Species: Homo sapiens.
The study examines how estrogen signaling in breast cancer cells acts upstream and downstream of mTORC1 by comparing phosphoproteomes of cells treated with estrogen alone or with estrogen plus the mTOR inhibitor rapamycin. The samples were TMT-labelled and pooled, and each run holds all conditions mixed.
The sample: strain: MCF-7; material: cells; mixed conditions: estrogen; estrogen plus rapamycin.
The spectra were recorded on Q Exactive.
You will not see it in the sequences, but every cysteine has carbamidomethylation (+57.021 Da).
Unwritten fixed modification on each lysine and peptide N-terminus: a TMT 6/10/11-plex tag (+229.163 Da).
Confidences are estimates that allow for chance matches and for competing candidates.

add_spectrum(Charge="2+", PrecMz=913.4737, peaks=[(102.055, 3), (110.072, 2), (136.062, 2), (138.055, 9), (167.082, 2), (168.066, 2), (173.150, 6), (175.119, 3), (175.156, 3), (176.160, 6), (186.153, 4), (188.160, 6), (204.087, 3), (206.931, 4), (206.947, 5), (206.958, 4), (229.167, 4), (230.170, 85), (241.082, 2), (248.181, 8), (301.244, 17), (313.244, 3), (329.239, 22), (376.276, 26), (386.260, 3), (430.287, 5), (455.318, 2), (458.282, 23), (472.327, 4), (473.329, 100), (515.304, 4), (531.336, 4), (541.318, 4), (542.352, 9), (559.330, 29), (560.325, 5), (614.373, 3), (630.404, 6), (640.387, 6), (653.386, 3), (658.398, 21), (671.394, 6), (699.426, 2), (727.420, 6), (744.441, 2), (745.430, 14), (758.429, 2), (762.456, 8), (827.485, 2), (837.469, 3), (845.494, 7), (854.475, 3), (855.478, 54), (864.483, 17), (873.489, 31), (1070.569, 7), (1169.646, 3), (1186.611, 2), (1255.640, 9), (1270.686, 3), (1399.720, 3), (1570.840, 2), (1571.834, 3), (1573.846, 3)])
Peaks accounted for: 473.329 -> y2; 230.170 -> whole tag; 855.478 -> b6-H2O; 873.489 -> b6; 559.330 -> b3; 376.276 -> y1; 458.282 -> b2; 329.239 -> b1; 658.398 -> b4; 864.483 -> prec-H3PO4 2+; 301.244 -> a1; 745.430 -> b5; 1255.640 -> b10-H3PO4; 542.352 -> y3-H3PO4; 1070.569 -> y8-H3PO4; 845.494 -> a6; 640.387 -> b4-H2O; 630.404 -> a4; 671.394 -> y4-H3PO4; 727.420 -> b5-H2O; 430.287 -> a2; 560.325 -> b3 M+1; 531.336 -> a3; 541.318 -> b3-H2O; 1169.646 -> y9-H3PO4; 1399.720 -> y11-H3PO4; 102.055 -> imm E; 1270.686 -> y10-H3PO4; 758.429 -> y5-H3PO4; 455.318 -> y2-H2O; 1186.611 -> b9
Peptide call: VETVSQPSES[+79.9663]PK (prob. 0.99)
Mods: phosphorylation on S10
Chemical formula: C70[13C]8H131N16[15N]2O29P
Mass error: +2.9 ppm
Backbone bonds with an ion: 9 of 11
Protein: Protein SCAF11 (SCAF11, Q99590)
Position in protein: 767-778
Measured neutral mass: 1824.933 Da
Order not shown by the fragments: P7-E9